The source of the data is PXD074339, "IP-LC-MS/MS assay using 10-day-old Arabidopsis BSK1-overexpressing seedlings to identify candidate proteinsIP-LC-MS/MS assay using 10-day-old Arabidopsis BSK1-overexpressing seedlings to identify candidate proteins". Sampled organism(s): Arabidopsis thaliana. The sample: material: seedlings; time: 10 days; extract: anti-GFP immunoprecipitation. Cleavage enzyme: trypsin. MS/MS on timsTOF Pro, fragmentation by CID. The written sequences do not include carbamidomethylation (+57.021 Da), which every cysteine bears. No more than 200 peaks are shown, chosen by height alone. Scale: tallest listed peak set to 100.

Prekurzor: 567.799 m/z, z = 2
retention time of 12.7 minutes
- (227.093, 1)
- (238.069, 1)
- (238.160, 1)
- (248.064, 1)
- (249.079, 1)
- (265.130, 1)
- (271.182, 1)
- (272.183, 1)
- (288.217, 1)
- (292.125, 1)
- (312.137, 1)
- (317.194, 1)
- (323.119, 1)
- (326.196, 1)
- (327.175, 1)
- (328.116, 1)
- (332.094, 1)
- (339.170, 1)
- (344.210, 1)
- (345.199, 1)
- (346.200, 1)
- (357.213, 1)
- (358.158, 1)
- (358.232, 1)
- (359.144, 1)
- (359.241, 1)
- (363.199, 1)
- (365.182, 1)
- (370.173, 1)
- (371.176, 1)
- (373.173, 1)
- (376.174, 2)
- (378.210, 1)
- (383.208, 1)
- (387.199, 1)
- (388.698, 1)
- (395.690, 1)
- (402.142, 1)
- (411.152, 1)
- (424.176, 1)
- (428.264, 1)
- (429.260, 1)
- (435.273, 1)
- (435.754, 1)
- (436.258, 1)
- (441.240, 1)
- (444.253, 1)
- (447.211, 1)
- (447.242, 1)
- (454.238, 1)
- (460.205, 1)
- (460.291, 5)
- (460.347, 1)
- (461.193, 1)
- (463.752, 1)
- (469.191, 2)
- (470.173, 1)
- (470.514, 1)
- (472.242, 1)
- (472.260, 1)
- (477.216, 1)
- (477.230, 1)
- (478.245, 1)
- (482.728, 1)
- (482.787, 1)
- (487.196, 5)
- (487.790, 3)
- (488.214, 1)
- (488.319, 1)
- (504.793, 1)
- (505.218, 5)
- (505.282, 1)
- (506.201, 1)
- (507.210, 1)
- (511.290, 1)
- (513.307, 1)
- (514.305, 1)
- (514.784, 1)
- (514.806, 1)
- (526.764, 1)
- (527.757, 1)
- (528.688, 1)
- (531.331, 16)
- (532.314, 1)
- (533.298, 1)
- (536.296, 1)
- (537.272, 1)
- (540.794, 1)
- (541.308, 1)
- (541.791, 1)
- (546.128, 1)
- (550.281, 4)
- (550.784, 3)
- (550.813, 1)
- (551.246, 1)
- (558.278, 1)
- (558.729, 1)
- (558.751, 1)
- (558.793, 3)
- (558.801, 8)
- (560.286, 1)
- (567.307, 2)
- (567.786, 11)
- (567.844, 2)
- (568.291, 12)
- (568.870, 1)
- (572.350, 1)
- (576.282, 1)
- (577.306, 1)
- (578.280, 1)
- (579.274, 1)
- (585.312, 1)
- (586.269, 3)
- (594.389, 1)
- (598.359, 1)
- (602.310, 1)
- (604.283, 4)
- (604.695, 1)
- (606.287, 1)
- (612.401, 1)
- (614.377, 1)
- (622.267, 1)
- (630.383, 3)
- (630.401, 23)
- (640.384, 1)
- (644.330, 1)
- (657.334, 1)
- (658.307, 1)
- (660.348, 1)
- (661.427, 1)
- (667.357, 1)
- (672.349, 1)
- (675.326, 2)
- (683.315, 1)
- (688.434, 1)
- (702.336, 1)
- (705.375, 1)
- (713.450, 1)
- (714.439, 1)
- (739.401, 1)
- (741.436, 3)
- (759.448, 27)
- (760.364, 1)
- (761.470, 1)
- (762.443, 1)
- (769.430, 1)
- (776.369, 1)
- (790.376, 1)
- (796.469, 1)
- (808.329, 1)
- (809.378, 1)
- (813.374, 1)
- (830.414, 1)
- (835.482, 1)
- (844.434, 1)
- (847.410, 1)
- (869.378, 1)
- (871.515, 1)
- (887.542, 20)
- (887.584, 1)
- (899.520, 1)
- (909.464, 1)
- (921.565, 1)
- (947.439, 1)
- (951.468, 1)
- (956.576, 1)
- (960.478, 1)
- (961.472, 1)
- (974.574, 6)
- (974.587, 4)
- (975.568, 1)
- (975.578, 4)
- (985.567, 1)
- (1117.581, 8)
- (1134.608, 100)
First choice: CSKEVATAIR (confidence 0.99)
Molecular formula: C46H83N15O16S
Intensity explained: 64%
Bonds covered: 8 of 9
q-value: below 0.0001
Precursor neutral mass: 1133.583 Da
Order not shown by the fragments: I9-R10
Interpreted peaks: 271.182 is y(2)-NH3; 358.158 is b(3)-H2O; 359.144 is b(3)-NH3; 359.241 is y(3); 376.174 is b(3); 435.273 is y(8)-H2O(2+); 435.754 is y(8)-NH3(2+); 444.253 is internal SKEV; 460.291 is y(4); 472.242 is b(9)-NH3(2+); 477.216 is a(4); 487.196 is b(4)-H2O; 487.790 is y(9)(2+); 505.218 is b(4); 514.305 is y(5)-NH3; 531.331 is y(5); 558.793 is precursor-H2O(2+); 586.269 is b(5)-H2O; 604.283 is b(5); 630.401 is y(6); 675.326 is b(6); 741.436 is y(7)-H2O; 759.448 is y(7); 776.369 is b(7); 847.410 is b(8); 887.542 is y(8); 956.576 is y(9)-H2O; 974.574 is y(9); 975.578 is y(9) iso1; 1134.608 is precursor